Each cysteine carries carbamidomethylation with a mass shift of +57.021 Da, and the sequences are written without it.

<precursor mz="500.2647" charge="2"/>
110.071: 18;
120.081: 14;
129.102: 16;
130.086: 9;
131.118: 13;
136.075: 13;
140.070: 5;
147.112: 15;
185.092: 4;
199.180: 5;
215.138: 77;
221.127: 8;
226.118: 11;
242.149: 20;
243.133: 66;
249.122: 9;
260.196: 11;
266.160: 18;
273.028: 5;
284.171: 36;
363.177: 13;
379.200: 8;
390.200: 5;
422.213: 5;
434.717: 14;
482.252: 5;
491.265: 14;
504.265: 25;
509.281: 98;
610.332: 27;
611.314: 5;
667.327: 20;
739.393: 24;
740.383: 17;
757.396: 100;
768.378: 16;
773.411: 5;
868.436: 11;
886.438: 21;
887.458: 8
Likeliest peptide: LQ[+0.9840]FTPQHK (almost certain)
Chemical formula: C46H70N12O13 | Backbone bonds with an ion: 6 of 7 | Protein match: Fermitin family homolog 2 (FERMT2, Q96AC1) | Residues: 90-97 | Precursor neutral mass: 998.515 Da
Annotation: 147.112 = y(1); 284.171 = y(2); 509.281 = y(4); 610.332 = y(5); 757.396 = y(6); 379.200 = y(6)^2; 886.438 = y(7); 243.133 = b(2); 390.200 = b(3); 129.102 = y(1)-H2O; 130.086 = y(1)-NH3; 266.160 = y(2)-H2O; 739.393 = y(6)-H2O; 868.436 = y(7)-H2O; 434.717 = y(7)-H2O^2; 215.138 = a(2); 221.127 = internal FT-CO; 226.118 = internal PQ; 249.122 = internal FT; 363.177 = internal PQH; 110.071 = imm(H); 120.081 = imm(F)

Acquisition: Origin (species): Homo sapiens. Enzyme used for proteolysis: trypsin. MS/MS fragmentation: HCD.